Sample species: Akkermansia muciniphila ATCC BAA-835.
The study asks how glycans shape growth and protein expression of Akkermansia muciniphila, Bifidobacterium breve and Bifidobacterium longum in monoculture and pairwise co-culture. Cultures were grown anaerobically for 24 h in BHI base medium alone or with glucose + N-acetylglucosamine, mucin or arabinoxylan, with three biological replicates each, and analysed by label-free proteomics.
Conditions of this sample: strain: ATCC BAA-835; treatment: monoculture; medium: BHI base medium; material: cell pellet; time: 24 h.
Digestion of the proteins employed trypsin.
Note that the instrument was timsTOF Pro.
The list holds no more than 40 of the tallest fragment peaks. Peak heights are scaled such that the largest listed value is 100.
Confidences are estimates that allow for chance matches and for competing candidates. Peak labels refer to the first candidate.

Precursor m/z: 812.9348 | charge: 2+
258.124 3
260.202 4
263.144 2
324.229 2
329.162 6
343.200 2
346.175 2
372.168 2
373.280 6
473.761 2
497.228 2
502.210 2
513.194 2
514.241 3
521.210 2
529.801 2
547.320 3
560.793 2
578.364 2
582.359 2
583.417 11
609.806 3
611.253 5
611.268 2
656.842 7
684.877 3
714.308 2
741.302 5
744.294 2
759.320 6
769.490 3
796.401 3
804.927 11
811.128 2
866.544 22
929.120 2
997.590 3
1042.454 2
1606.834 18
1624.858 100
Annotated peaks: [(260.202, "y2"), (373.280, "y3"), (583.417, "y5"), (769.490, "y6"), (866.544, "y7"), (997.590, "y8"), (258.124, "b2"), (329.162, "b3"), (514.241, "b5"), (759.320, "b7"), (1042.454, "b9"), (611.253, "b6-NH3"), (741.302, "b7-H2O"), (1624.858, "precursor"), (324.229, "int PIL")]
Leading candidate: WAAANNMPWPILLK
Conf.: confident, 99%
Competing matches: none close
PTMs: none | Elemental formula: C78H117N19O17S | Precursor error: -2.8 ppm | Bonds covered: 9 of 13 | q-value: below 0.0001 | Protein match: Redoxin domain protein (Amuc_0378, B2UNA5) | Position in protein: 169-182 | Species: Akkermansia muciniphila | Residues the ladder does not order: W1-A2, A4-N5, P10-I11, L13-K14